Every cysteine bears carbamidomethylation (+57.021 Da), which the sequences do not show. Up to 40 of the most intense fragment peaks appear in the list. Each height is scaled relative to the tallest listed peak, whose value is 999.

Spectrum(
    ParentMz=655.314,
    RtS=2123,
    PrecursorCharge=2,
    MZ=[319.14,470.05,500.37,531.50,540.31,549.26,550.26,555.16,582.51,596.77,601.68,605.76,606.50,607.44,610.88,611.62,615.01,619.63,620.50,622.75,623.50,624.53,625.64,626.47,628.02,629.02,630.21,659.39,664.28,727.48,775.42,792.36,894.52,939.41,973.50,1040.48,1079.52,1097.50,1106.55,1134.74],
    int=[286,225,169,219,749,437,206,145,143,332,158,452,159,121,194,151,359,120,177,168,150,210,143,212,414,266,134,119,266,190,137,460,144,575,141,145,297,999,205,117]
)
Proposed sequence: VLGTFQNCAN(+0.98)GK (confidence 98%)
Mods: deamidation on N10; Formula: C55H88N16O19S; Theoretical neutral mass: 1308.6132 Da; Cleavages seen: 9 of 11; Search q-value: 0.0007; Observed mass: 1308.613 Da; Stretches of unproven order: C8-A9, G11-K12
Annotated peaks:
- y10, 1097.50
- y10-H2O 2+, 540.31
- y8, 939.41
- y7, 792.36
- y11 2+, 605.76
- y10 2+, 549.26
- y11-H2O 2+, 596.77
- y10-H2O, 1079.52
- y3, 319.14
- y6, 664.28
- y5, 550.26
- b10, 1106.55
- b5-H2O, 500.37
- y9, 1040.48
- b9-H2O, 973.50

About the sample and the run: Digestion enzyme: trypsin. Low-resolution MS/MS; allow 0.5 m/z on fragment masses.